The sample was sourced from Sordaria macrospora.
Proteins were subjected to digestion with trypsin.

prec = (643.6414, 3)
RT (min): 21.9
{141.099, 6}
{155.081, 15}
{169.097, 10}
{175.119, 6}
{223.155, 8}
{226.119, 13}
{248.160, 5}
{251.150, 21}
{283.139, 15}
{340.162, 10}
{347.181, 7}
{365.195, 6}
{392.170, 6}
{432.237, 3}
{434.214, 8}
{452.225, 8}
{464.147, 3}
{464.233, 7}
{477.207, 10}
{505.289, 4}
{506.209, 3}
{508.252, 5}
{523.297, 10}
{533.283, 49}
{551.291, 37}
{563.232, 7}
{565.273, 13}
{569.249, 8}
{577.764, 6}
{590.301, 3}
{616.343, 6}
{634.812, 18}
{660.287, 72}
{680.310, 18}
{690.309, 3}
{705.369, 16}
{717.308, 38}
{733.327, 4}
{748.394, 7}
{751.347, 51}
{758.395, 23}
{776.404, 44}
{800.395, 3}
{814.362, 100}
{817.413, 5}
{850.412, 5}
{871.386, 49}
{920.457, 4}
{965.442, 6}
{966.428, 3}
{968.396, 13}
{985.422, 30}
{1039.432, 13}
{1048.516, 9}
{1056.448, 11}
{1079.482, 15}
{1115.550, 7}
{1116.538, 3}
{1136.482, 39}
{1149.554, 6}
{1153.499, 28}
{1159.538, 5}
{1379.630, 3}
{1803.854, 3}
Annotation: {"y1 +R": 175.119, "y3 +C[Carbamidomethyl]G": 392.170, "y4 +N": 506.209, "y5 +G": 563.232, "y6 +P": 660.287, "y7 +G": 717.308, "y8 +P": 814.362, "y9 +G": 871.386, "y10 +N": 985.422, "y11 +A": 1056.448, "y12 +P": 1153.499, "b2 +HL": 251.150, "b3 +N": 365.195, "b4 +S": 452.225, "b5 +V": 551.291, "b7 +PG": 705.369, "b8 +A": 776.404, "b12": 1115.550, "y10-17": 968.396, "y11-17": 1039.432, "y12-17": 1136.482, "b3-18": 347.181, "b4-18": 434.214, "b5-18": 533.283, "b8-18": 758.395, "b10-17(2+)": 464.233, "a2": 223.155, "a5": 523.297, "int. PG": 155.081, "int. AP": 169.097, "int. PGA": 226.119, "int. PAN": 283.139, "int. PANG": 340.162, "int. PGAPAN": 508.252}
Candidate: HLNSVPGAPANGPGPGNC[Carbamidomethyl]GR
Conf.: 99%
Elemental formula: C79H125N29O26S; Calculated monoisotopic mass: 1927.9071 Da; Mass error: -2.5 ppm; Intensity explained: 75%; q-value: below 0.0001; Order not shown by the fragments: H1-L2, P6-G7, C18-G19
Probably mixed in: KLTC[Carbamidomethyl]LSNM[Oxidation]DVASESETK, 3+, precursor 643.63. Ions: y2 248.160, b5 616.343, y6 680.310, y7 751.347, y8 850.412, y9 965.442, b9 1079.482